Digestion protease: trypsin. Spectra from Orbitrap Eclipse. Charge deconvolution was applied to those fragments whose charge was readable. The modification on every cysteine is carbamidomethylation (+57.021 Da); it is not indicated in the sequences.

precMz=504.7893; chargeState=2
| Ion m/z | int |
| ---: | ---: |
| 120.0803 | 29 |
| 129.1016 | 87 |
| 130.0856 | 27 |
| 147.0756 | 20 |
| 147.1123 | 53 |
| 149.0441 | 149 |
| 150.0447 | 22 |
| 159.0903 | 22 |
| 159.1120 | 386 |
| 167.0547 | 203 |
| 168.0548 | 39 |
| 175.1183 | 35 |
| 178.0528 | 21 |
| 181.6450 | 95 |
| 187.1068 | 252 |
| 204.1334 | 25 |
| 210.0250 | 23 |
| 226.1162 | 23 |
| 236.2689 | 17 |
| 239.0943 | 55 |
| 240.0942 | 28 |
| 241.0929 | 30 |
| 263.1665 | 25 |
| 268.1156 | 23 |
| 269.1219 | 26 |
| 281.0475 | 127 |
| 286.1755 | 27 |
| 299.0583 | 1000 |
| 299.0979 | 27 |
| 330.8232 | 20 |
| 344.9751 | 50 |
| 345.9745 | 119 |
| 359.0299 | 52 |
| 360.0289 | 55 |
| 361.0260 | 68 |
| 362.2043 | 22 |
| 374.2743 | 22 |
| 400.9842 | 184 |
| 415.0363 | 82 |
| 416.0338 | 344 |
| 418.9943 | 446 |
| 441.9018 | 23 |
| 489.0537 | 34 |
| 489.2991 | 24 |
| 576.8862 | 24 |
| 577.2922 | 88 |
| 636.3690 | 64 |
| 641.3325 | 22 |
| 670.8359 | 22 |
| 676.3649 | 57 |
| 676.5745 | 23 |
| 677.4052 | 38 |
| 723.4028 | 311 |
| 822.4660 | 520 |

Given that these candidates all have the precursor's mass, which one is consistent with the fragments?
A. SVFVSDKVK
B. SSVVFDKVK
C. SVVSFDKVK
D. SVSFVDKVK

SVVSFDKVK (C).

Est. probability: 0.99
Matched peaks: imm(F) = 120.08; y(1)-H2O = 129.10; y(1)-NH3 = 130.09; y(1) = 147.11; a(2) = 159.11; b(2) = 187.11; b(3) = 286.18; y(6)^2+ = 362.20; y(3) = 374.27; y(4) = 489.30; y(5) = 636.37; y(6) = 723.40; y(7) = 822.47